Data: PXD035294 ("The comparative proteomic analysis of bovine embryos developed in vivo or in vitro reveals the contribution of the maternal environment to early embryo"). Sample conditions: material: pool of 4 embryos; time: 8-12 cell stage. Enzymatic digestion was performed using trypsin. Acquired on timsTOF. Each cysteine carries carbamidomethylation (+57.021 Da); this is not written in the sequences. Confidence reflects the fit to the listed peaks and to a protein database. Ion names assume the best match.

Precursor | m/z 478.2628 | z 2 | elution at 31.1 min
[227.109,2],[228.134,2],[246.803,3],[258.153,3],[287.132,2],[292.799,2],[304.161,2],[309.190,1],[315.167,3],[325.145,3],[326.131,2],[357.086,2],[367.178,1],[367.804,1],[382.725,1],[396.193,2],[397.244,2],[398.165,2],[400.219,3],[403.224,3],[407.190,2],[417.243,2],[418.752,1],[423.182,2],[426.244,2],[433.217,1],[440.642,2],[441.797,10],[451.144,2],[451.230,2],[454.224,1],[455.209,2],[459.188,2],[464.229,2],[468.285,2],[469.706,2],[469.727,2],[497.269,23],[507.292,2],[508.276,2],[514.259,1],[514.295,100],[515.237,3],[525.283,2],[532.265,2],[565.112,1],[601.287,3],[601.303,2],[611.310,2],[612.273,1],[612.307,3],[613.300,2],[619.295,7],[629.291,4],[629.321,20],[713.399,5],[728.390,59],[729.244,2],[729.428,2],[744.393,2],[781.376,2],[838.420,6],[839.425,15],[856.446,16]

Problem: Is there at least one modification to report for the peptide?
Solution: No, nothing to report.

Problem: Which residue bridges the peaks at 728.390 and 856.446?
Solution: It works out to 128.056, which fits glutamine (Q) (residue mass 128.059).

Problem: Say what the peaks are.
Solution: 304.161 = y2 +ER, 417.243 = y3 +L, 514.295 = y4 +P, 629.321 = y5 +D, 315.167 = y5^2, 728.390 = y6 +V, 856.446 = y7 +Q, 228.134 = b2 +VQ, 287.132 = y2-NH3, 400.219 = y3-NH3, 497.269 = y4-NH3, 611.310 = y5-H2O, 839.425 = y7-NH3, 309.190 = b3-H2O, 455.209 = internal-DPLE

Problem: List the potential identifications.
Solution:
#1 VQVDPLER	0.99

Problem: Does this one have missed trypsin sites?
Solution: The peptide contains none.

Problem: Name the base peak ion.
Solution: m/z: 514.295 | Ion: y4 | Description: the last 4 residues (PLER), charge 1+

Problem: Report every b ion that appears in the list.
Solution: b2.